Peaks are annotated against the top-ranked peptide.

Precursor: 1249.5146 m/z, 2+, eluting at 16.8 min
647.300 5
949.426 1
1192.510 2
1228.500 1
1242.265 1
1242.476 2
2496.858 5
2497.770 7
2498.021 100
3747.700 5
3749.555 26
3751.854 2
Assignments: 647.30 [y6]; 1192.51 [y11]; 2498.02 [prec]
Peptide: TIESDSQEDSVDESEAEPDSNSK - 0.60

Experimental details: The sample: organism: Oncorhynchus mykiss. Proteolytic enzyme: trypsin. Source instrument: timsTOF Pro.